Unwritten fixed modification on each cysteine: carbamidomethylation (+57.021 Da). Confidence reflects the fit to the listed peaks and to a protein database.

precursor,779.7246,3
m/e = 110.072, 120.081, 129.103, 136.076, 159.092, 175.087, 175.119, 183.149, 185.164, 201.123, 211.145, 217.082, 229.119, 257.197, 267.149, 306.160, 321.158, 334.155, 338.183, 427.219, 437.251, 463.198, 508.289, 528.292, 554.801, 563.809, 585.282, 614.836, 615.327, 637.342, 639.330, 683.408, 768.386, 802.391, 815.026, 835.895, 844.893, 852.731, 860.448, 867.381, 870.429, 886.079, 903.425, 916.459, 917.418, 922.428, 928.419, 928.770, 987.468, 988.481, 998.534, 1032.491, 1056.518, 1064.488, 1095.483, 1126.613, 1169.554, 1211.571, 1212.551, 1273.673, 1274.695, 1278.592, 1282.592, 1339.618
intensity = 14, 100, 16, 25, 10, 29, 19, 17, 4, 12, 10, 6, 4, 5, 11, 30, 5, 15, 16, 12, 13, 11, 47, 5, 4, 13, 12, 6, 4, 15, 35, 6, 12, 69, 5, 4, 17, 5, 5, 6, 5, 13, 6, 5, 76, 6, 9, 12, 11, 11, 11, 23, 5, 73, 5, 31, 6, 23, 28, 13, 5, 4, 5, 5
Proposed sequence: KKPISEVTDGAFFDYMAVYR
Chance of being right: 0.99
Also possible: none in contention
Modified residues: none
Theoretical neutral mass: 2336.1511 Da
Bonds covered: 13 of 19
From protein: F-box only protein 4 (FBXO4, Q9UKT5)
Organism: Homo sapiens
Measured neutral mass: 2336.152 Da
Residues the ladder does not order: P3-E6, V7-D9
Peak assignments: y1 = 175.119, y2 = 338.183, y3 = 437.251, y4 = 508.289, y5 = 639.330, y6 = 802.391, y7 = 917.418, y8 = 1064.488, y10 = 1282.592, y11 = 1339.618, b2 = 257.197, b2++ = 129.103, b6 = 683.408, b10++ = 528.292, b11 = 1126.613, b11++ = 563.809, b12 = 1273.673, b12++ = 637.342, b14++ = 768.386, y2-NH3 = 321.158, b11-H2O++ = 554.801, PI-CO internal = 183.149, IS internal = 201.123, PI internal = 211.145, SE internal = 217.082, EV internal = 229.119, PISE internal = 427.219, immonium F = 120.081, immonium Y = 136.076

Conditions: Organism: Homo sapiens. Fragmentation method: HCD.